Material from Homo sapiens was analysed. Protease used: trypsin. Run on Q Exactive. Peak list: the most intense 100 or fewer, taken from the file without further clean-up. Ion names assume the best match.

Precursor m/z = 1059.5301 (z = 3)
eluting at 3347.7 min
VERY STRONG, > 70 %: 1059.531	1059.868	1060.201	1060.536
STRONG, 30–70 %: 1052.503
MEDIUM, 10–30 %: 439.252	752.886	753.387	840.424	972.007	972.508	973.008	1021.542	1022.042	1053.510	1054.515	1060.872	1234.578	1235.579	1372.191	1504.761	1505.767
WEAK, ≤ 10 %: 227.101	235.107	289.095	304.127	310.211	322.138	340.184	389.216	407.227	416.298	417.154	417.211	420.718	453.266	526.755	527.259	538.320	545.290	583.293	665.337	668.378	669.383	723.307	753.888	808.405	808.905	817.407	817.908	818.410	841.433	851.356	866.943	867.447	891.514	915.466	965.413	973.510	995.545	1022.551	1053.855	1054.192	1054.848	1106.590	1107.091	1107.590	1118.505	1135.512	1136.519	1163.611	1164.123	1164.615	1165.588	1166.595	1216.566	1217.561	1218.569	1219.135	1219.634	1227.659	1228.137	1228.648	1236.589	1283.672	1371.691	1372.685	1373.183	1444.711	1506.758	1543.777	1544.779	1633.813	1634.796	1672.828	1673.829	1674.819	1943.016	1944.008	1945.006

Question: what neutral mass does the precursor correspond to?
Mass (neutral) 3175.568 Da, computed as (m/z − 1.00728) × 3.

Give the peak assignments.
227.101 EP internal, 235.107 b2, 289.095 C[Carbamidomethyl]Q internal, 304.127 b3-H2O, 310.211 IVP internal, 322.138 b3, 340.184 PEI internal, 416.298 y3, 417.154 C[Carbamidomethyl]QQ internal, 417.211 b4-H2O, 420.718 y7++, 439.252 PIVE internal, 453.266 PEIL internal, 526.755 y9++, 527.259 y9++ isotope, 583.293 y10++, 668.378 y5, 669.383 y5 isotope, 723.307 b6, 752.886 y13++, 753.387 y13++ isotope, 753.888 y13++ 2nd isotope, 808.405 y14-H2O++, 808.905 y14-H2O++ isotope, 817.407 y14++, 817.908 y14++ isotope, 818.410 y14++ 2nd isotope, 840.424 y7, 841.433 y7 isotope, 851.356 b7, 866.943 y15++, 867.447 y15++ isotope, 965.413 b8, 972.007 y17++, 972.508 y17++ isotope, 973.008 y17++ 2nd isotope, 973.510 y17++ 3rd isotope, 1021.542 y18++, 1022.042 y18++ isotope, 1022.551 y18++ 2nd isotope, 1052.503 y9, 1053.510 y9 isotope, 1054.515 y9 2nd isotope, 1059.531 parent+++, 1059.868 parent+++ isotope, 1060.201 parent+++ 2nd isotope, 1060.536 parent+++ 3rd isotope, 1106.590 y20++, 1107.091 y20++ isotope, 1107.590 y20++ 2nd isotope, 1135.512 b10, 1136.519 b10 isotope, 1163.611 y21++, 1165.588 y10, 1166.595 y10 isotope, 1216.566 b11-H2O, 1217.561 b11-NH3, 1218.569 b11-NH3 isotope, 1219.135 y22-NH3++, 1219.634 y22-NH3++ isotope, 1227.659 y22++, 1234.578 b11, 1235.579 b11 isotope, 1236.589 b11 2nd isotope, 1371.691 y24++, 1372.191 y24++ isotope, 1372.685 y24++ 2nd isotope, 1373.183 y24++ 3rd isotope, 1444.711 b13, 1504.761 y13, 1505.767 y13 isotope, 1506.758 y13 2nd isotope, 1543.777 b14, 1544.779 b14 isotope, 1633.813 y14, 1672.828 b15, 1673.829 b15 isotope, 1674.819 b15 2nd isotope, 1943.016 y17, 1944.008 y17 isotope, 1945.006 y17 2nd isotope

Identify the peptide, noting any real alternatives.
YASIC[Carbamidomethyl]QQNGIVPIVEPEILPDGDHDLKR (prob. 98%)